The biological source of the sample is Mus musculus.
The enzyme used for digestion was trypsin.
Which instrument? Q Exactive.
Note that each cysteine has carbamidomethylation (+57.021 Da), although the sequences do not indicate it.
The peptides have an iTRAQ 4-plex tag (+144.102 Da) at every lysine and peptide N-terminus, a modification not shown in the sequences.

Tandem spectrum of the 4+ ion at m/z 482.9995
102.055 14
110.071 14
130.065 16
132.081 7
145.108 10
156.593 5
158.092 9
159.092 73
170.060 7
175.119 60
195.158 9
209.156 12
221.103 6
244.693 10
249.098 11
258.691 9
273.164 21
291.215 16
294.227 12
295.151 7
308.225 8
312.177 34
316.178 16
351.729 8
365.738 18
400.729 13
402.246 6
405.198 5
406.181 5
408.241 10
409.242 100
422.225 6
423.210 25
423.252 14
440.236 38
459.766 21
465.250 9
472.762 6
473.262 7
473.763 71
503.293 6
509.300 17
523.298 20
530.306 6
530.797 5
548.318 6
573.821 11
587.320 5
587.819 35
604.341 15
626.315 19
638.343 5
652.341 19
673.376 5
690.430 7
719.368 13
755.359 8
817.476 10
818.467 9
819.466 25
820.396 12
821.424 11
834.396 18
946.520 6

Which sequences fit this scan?
  RKEDEVEEWQHR | 99%

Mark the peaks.
  102.055 immonium E
  110.071 immonium H
  145.108 intact tag
  156.593 y2²⁺
  158.092 y1-NH3
  159.092 immonium W
  175.119 y1
  273.164 b4³⁺
  295.151 y2-NH3
  312.177 y2
  316.178 b5³⁺
  351.729 b3²⁺
  400.729 b4-NH3²⁺
  402.246 KE internal
  409.242 b4²⁺
  422.225 y3-H2O
  423.210 y3-NH3
  440.236 y3
  465.250 b5-NH3²⁺
  473.763 b5²⁺
  523.298 b6²⁺
  587.819 b7²⁺
  626.315 y4
  652.341 b8²⁺
  755.359 y5
  817.476 b4
  946.520 b5

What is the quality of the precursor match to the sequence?
Taking 483.0009 as the calculated m/z, the error equals -2.9 ppm.

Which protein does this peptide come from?
Ezrin (Ezr, P26040), residues 437 to 448.

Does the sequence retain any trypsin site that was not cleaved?
The sequence shows 2: after R1 and K2.

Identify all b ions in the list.
b3, b4, b5, b6, b7 and b8.